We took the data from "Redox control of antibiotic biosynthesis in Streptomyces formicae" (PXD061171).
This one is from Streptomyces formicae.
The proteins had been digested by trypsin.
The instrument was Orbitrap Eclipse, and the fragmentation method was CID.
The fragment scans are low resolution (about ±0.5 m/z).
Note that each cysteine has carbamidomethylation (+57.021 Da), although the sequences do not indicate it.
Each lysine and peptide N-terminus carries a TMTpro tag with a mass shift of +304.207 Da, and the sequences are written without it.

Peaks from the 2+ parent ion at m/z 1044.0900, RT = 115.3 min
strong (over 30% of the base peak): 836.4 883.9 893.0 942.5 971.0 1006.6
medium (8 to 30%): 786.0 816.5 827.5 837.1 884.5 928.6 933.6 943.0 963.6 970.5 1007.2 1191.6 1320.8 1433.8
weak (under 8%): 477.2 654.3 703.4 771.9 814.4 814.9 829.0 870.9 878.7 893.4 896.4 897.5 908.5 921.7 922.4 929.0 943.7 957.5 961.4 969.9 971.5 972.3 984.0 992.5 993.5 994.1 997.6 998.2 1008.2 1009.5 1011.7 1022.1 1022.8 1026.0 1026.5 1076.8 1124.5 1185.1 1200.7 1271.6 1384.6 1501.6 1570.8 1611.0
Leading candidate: GDIILFIDELHTLVGAG
Match probability: 99%
Next best: none found
PTMs: only the fixed ones
Elemental formula: C90[13C]7H156N20[15N]2O28
Calculated monoisotopic mass: 2086.1635 Da
Backbone bonds with an ion: 14 of 16
Neutral mass: 2086.165 Da
Peak assignments:
654.3 y7
896.4 y9
1124.5 y11
1611.0 y15
477.2 b2
703.4 b4
816.5 b5
963.6 b6
1076.8 b7
1191.6 b8
1320.8 b9
1433.8 b10
1570.8 b11
786.0 b11(2+)
836.4 b12(2+)
893.0 b13(2+)
942.5 b14(2+)
971.0 b15(2+)
1006.6 b16(2+)
827.5 b12-H2O(2+)
933.6 b14-H2O(2+)